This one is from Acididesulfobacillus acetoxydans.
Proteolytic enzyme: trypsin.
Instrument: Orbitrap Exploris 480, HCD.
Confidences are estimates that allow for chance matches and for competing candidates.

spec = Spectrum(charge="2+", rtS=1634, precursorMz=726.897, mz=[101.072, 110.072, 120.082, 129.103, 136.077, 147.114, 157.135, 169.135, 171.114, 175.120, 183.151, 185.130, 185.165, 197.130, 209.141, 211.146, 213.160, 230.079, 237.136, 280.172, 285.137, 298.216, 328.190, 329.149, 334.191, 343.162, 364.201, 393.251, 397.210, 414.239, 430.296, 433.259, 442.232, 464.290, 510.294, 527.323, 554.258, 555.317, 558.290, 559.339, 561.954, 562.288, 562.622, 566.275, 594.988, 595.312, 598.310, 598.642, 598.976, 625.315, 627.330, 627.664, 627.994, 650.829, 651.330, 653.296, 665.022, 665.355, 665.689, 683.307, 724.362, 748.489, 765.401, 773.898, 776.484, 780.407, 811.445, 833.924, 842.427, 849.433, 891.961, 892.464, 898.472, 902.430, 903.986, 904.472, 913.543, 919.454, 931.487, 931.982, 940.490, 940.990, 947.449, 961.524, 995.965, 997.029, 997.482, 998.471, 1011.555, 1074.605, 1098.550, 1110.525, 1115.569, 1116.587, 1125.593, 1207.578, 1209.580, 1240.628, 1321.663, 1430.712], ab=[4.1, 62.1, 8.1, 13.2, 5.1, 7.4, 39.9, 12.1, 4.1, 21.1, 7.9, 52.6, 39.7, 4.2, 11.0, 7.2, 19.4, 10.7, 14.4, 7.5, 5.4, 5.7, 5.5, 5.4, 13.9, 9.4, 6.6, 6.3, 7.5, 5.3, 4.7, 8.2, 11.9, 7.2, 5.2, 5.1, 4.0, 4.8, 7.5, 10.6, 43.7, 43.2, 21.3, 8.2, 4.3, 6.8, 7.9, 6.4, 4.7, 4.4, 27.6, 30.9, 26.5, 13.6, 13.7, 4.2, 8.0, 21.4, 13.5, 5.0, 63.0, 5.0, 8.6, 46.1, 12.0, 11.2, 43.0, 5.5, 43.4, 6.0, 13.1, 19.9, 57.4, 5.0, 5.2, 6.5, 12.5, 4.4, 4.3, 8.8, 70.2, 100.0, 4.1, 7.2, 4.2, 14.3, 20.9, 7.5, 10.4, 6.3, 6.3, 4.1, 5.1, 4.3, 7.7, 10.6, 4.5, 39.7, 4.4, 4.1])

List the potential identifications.
#1 IVDNLSPSYAFVK (prob. 99%)

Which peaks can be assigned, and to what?
120.082  imm F
129.103  y1-H2O
136.077  imm Y
147.114  y1
185.165  a2
213.160  b2
328.190  b3
393.251  y3
414.239  a4
442.232  b4
464.290  y4
527.323  a5
555.317  b5
625.315  b6-NH3
811.445  y7
898.472  y8
1011.555  y9
1125.593  y10
1240.628  y11
Probably mixed in: NPVRLPVHPEAFSDHPLWQEYSER/4 at m/z 726.61, with y1 175.120, y4 554.258, y5 683.307, b7 776.484, b8 913.543, y8 1110.525, y9 1207.578